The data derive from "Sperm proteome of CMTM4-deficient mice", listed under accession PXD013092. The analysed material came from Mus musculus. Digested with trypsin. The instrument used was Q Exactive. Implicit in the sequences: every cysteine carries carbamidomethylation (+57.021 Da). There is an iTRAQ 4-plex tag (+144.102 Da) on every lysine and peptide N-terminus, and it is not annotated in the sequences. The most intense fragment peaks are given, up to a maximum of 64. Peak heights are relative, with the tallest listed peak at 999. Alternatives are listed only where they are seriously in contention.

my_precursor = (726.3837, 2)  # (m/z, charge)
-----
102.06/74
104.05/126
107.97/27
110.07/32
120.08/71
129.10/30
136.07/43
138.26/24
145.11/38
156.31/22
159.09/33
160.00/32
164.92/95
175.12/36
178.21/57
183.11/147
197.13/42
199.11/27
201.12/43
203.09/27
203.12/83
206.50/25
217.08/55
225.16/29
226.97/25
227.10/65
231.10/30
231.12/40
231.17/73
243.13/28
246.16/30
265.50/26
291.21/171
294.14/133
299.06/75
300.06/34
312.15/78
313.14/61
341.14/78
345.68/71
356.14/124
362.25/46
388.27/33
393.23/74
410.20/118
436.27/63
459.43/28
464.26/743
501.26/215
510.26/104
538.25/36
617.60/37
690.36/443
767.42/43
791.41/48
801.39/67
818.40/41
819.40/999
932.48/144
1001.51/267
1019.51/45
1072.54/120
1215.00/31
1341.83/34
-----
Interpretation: TFAPEEISAMVL
ID confidence: 99%
Could also be: none
Mods: only the fixed ones; Formula: C63[13C]3H106N13[15N]O20S; Monoisotopic mass: 1450.7500 Da; Mass error: +2.0 ppm; Matched intensity: 65%; Bonds covered: 8 of 11; Protein: Endoplasmic reticulum chaperone BiP (Hspa5, P20029); Location: 140-151; Organism: Mus musculus; Measured neutral mass: 1450.753 Da; Cleavage: one end was not made by the enzyme; Order not fixed by the main ion series: P4-E5, A9-M10, V11-L12
Labelled peaks:
* 231.17 = y2
* 246.16 = b1
* 393.23 = b2
* 464.26 = b3
* 690.36 = b5
* 819.40 = b6
* 932.48 = b7
* 1019.51 = b8
* 801.39 = b6-H2O
* 1001.51 = b8-H2O
* 1072.54 = b9-H2O
* 436.27 = a3
* 183.11 = internal IS-H2O
* 199.11 = internal PE-CO
* 201.12 = internal IS
* 203.09 = internal AM
* 203.12 = internal MV-CO
* 227.10 = internal PE
* 231.12 = internal MV
* 243.13 = internal EI
* 356.14 = internal PEE
* 102.06 = immonium E
* 104.05 = immonium M
* 120.08 = immonium F
* 145.11 = cleaved tag